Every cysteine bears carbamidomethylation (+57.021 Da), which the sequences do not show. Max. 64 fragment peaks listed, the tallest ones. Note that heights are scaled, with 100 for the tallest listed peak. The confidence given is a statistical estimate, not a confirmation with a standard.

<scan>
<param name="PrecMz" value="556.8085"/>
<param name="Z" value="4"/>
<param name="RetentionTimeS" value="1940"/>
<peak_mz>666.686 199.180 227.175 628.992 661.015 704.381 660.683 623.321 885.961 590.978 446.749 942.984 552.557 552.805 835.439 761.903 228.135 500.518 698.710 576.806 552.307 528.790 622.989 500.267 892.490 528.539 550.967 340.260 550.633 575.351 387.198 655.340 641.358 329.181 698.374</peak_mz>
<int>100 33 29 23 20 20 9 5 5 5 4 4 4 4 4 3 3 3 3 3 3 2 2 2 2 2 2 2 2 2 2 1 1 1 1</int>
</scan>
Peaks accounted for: 666.69 [y17³⁺] | 199.18 [a2] | 227.18 [b2] | 628.99 [y16³⁺] | 704.38 [y18³⁺] | 885.96 [y15²⁺] | 590.98 [y15³⁺] | 446.75 [y8²⁺] | 942.98 [y16²⁺] | 552.56 [precursor-NH3⁴⁺] | 552.81 [precursor-NH3⁴⁺ iso1] | 835.44 [y14²⁺] | 761.90 [y13²⁺] | 228.14 [internal IN] | 500.52 [y17⁴⁺ iso1] | 576.81 [y10²⁺] | 552.31 [precursor-H2O⁴⁺] | 528.79 [y18⁴⁺ iso1] | 500.27 [y17⁴⁺] | 892.49 [y8] | 528.54 [y18⁴⁺] | 340.26 [b3] | 575.35 [y5] | 329.18 [internal INT]
Sequence: ILINTFNQKPYPGYATKQK [99%]
Theoretical neutral mass: 2223.2052 Da
Share of listed intensity explained: 84%
Measured neutral mass: 2223.205 Da
Residues the ladder does not order: N7-K9, P10-Y11, P12-Y14, A15-K19

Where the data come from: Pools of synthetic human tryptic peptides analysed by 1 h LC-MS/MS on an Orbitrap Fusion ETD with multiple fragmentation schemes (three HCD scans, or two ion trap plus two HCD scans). Experimental condition: run type: standard. These are HCD spectra. The peptides are synthetic standards.